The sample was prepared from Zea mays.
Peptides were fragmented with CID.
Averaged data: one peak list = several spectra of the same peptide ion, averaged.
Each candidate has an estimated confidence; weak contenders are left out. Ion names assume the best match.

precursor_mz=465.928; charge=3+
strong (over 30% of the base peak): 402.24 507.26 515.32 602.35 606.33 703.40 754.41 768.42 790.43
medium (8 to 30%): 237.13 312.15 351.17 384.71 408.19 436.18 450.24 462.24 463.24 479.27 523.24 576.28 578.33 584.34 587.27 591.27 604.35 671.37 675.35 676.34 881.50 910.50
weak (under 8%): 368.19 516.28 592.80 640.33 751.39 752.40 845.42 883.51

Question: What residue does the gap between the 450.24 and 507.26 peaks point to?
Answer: The gap equals 57.02 and corresponds to glycine (G), which has a residue mass of 57.02.

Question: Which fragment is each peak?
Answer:
402.24  y3+
515.32  y4+
602.35  y5+
703.40  y6+
790.43  y7+
237.13  b2+
351.17  b3+
450.24  b4+
507.26  b5+
606.33  b6+
584.34  y5-H2O+
640.33  y12-NH3++
675.35  b7-H2O+
479.27  a5+
578.33  a6+
408.19  int(HNVG)

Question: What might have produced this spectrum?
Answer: VHNVGVSTSLNLR, 0.99

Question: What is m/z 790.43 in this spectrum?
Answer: The peak at m/z 790.43 comes from y7+, that is, the last 7 residues (STSLNLR), charge 1+.

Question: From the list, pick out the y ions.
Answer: y3, y4, y5, y6 and y7.

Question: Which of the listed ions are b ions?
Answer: b2, b3, b4, b5 and b6.